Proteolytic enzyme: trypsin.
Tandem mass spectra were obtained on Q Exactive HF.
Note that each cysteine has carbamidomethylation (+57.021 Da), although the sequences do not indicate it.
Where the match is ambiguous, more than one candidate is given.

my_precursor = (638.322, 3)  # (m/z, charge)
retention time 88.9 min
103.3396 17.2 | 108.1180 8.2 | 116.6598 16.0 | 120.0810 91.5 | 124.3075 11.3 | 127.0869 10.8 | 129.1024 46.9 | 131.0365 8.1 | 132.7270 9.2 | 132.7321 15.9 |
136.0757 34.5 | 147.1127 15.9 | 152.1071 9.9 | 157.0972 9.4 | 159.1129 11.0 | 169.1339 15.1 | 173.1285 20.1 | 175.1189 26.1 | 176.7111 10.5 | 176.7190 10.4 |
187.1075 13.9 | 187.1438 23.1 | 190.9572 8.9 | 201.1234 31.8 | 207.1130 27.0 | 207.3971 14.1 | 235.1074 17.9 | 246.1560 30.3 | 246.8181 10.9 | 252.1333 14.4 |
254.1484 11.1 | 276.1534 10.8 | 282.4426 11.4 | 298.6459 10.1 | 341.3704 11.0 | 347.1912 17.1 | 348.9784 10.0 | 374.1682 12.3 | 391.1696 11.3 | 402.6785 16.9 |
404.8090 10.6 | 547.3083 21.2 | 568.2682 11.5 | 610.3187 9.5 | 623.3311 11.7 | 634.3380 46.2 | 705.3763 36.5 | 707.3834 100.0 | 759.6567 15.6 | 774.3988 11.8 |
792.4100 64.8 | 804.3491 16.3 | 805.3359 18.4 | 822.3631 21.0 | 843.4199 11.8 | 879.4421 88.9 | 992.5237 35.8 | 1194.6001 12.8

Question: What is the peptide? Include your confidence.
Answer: FSLDSNTGVLSSASSLAEK
Conf.: 99%
Next best: nothing close

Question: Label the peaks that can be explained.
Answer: immonium F = 120.0810; y9 = 879.4421; y8 = 792.4100; y1-H2O = 129.1024; y6 = 634.3380; y7 = 705.3763; y10 = 992.5237; int SL = 201.1234; a2 = 207.1130; y5 = 547.3083; b8 = 822.3631; int SL-CO = 173.1285; b8-NH3 = 805.3359; b2 = 235.1074; y3 = 347.1912; b8-H2O = 804.3491; y1 = 147.1127; y8-H2O = 774.3988; y2 = 276.1534; int GV = 157.0972

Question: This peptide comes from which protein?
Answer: Protocadherin Fat 4 (FAT4, A0A2B4T2G2), residues 941 to 959.

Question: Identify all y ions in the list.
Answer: y1, y2, y3, y5, y6, y7, y8, y9 and y10.